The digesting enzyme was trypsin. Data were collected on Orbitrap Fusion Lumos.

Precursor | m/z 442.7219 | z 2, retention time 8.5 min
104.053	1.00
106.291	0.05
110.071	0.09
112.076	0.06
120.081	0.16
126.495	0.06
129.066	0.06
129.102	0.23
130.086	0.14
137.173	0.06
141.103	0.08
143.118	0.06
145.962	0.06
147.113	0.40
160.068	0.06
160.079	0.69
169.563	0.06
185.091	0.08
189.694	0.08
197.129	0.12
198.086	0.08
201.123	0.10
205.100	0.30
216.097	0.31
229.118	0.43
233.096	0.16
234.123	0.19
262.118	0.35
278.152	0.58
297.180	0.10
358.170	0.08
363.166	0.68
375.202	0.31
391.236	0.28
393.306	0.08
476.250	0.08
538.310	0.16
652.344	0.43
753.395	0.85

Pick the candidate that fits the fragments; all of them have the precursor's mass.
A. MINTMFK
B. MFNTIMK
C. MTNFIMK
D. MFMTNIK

C: MTNFIMK.

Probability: 0.99
Peak labels: Imm-M = 104.05; Imm-F = 120.08; y1-H2O = 129.10; y1-NH3 = 130.09; y1 = 147.11; int. TN-H2O = 198.09; a2 = 205.10; int. TN = 216.10; b2 = 233.10; int. NF-CO = 234.12; int. NF = 262.12; y2 = 278.15; int. TNF = 363.17; int. NFI = 375.20; y3 = 391.24; int. TNFI = 476.25; y4 = 538.31; y5 = 652.34; y6 = 753.40